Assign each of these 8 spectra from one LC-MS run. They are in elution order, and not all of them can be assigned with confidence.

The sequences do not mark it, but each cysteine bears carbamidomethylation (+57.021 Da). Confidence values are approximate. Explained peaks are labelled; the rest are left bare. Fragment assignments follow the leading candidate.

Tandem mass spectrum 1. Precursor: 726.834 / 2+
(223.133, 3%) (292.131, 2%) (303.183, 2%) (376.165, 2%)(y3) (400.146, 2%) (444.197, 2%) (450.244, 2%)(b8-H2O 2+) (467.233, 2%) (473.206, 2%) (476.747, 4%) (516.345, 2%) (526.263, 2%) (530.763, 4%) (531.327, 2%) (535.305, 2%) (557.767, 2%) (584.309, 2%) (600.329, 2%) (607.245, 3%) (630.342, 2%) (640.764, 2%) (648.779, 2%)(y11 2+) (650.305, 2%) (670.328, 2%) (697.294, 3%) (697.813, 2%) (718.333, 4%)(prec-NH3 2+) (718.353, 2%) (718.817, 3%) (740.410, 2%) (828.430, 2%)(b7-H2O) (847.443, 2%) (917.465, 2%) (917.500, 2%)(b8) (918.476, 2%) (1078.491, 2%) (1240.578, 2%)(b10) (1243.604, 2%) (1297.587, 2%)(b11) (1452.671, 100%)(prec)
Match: RPIYQSTACYGH
Conf.: 0.55

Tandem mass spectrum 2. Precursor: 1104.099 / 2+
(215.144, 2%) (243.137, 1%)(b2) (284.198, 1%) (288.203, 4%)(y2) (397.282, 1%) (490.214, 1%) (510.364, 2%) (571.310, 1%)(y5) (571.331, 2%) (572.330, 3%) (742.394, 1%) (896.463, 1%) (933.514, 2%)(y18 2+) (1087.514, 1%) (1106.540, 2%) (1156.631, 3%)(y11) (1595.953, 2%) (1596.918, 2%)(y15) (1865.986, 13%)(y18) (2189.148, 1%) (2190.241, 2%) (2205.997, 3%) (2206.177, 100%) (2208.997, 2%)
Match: EIVPGDIVEVSVGDKVPADIR
Conf.: 0.90
Explained intensity: 17%

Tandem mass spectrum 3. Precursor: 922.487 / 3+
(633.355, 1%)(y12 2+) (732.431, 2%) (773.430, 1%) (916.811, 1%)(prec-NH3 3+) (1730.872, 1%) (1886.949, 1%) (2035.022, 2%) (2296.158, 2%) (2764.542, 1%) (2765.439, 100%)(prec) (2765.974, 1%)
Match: EDLNSTKATPTTLQPSLSPRTPGTPR
Conf.: 0.40

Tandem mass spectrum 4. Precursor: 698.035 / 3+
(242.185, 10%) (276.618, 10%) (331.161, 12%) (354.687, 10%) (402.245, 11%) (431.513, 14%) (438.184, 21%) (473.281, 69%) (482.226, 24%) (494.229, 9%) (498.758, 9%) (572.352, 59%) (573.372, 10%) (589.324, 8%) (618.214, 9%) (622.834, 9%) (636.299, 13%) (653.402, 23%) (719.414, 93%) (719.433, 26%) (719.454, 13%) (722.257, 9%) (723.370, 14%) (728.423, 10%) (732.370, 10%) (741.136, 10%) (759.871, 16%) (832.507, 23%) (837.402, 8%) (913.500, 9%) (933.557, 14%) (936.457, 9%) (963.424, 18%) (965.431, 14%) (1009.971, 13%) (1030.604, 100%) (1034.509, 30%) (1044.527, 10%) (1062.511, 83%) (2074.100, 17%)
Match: no confident match

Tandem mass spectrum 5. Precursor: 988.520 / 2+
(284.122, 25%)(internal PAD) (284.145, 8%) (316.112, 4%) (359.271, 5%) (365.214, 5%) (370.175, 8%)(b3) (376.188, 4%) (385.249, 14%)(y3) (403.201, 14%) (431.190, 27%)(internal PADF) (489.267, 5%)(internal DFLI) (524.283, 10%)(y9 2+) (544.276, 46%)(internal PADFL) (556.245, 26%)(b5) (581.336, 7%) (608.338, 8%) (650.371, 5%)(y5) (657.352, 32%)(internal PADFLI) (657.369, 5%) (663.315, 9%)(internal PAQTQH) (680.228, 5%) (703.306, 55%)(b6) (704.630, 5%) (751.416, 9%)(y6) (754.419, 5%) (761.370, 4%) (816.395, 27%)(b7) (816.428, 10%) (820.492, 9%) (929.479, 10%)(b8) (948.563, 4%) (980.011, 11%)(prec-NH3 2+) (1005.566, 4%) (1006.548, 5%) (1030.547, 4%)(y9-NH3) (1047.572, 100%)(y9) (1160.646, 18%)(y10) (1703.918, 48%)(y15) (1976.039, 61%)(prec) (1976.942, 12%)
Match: [Formyl]-MIPADFLIPAQTQHPIR
Conf.: 0.90
Explained intensity: 82%
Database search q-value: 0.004

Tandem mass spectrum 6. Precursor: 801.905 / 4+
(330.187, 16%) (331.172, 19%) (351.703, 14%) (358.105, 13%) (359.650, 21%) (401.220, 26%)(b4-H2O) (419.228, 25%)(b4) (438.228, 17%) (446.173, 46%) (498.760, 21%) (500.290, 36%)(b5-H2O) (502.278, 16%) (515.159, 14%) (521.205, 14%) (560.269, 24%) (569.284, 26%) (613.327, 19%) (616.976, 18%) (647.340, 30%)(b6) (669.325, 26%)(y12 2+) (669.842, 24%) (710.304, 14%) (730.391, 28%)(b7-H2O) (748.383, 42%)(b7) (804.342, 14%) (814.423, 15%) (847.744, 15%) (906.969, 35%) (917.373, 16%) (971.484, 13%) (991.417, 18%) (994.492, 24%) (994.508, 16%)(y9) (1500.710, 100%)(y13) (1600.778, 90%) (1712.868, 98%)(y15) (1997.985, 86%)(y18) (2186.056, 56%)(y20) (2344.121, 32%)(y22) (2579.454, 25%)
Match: AVFTVETISAGMGEVLVYVEDPAGHKE[Methyl]E[Methyl]AK
Conf.: 0.15
Could also be: AVFTVETISAGMGEVLVYVEDPAGHK[Methyl]E[Methyl]EAK - 0.05; AVFTVETISAGMGEVLVYVEDPAGHK[Methyl]EE[Methyl]AK - 0.05

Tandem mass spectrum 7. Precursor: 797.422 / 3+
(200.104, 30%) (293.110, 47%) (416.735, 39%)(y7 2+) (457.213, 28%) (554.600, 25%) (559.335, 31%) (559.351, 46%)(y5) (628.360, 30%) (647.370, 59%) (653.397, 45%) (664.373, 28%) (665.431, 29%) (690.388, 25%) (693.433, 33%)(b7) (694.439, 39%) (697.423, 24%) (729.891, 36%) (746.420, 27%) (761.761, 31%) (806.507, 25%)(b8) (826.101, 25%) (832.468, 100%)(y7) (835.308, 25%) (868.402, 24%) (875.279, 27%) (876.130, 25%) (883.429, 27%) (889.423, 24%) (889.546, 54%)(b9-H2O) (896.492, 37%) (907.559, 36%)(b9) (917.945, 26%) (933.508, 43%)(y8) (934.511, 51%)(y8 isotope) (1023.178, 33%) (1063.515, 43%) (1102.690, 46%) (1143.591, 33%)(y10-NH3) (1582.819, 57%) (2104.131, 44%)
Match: [Formyl]-LLKPGGVLTYCNLTSWGELLK
Conf.: 0.30

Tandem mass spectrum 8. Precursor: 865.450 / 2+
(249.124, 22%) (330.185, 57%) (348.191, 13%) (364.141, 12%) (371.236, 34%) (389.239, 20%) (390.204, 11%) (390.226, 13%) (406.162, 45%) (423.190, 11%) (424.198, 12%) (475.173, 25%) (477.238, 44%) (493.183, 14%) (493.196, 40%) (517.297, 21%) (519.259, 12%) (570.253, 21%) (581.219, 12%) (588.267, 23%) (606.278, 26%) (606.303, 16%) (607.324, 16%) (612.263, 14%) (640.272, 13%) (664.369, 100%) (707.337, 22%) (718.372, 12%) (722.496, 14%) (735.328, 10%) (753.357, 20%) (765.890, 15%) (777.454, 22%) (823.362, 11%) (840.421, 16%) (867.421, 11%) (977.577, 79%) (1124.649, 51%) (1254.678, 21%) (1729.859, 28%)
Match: unknown

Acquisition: Enzyme used for proteolysis: trypsin. These spectra were measured on timsTOF Pro.